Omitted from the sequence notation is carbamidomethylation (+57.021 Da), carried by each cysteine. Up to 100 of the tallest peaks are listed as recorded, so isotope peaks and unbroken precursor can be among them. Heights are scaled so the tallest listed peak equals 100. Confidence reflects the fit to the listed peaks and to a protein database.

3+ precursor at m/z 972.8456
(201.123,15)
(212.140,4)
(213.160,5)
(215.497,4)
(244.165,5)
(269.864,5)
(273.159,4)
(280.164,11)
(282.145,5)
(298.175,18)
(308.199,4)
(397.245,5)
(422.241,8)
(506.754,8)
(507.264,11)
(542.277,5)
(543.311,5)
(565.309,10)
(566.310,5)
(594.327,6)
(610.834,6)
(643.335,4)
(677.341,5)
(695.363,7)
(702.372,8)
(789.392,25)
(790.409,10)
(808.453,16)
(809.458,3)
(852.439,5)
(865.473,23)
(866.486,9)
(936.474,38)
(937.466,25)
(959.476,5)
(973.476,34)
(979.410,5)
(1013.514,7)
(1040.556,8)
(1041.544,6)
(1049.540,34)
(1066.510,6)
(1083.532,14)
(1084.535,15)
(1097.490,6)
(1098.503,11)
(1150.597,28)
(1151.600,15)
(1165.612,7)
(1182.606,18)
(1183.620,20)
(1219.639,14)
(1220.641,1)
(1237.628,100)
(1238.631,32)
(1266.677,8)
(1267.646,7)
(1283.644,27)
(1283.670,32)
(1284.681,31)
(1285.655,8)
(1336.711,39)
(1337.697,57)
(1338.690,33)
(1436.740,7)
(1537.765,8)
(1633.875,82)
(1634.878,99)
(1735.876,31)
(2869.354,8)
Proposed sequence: PPLNTATIGM(+15.99)AVTPTVVSTLFSHYLNR 99%
Error: -2.2 ppm
Matched intensity: 66%
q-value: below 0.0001
Source protein: Alpha/beta hydrolase fold-3 domain-containing protein (SMACR_03885, A0A8S8ZKD8)
Protein's organism: Sordaria macrospora
Order taken from the database: P1-L3, T5-A6, M10-A11, P14-V16, Y24-R27
Marked peaks:
201.12	VT internal
280.16	VTP-H2O internal
298.18	VTP internal
308.20	b3
397.25	PTVV internal
422.24	b4
565.31	y4
566.31	y4 13C
594.33	b6
695.36	b7
702.37	y5
789.39	y6
808.45	b8
809.46	b8 13C
865.47	b9
936.47	y7
1049.54	y8
1066.51	b11-NH3
1083.53	b11
1084.54	b11 13C
1150.60	y9
1151.60	y9 13C
1165.61	b12-NH3
1182.61	b12
1183.62	b12 13C
1219.64	y10-H2O
1220.64	y10-H2O 13C
1237.63	y10
1238.63	y10 13C
1283.67	b13
1284.68	b13 13C
1336.71	y11
1633.88	y14
1634.88	y14 13C

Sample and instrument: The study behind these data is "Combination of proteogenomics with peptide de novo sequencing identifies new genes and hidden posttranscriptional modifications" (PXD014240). The sample was sourced from Sordaria macrospora. Conditions of this sample: strain: R19027 (wild type); genotype: wild type; genome: PRJNA391581; material: mycelium; time: 7 days; medium: BMM liquid medium; method: trypsin digestion, pH 8. Protease for the digest: trypsin.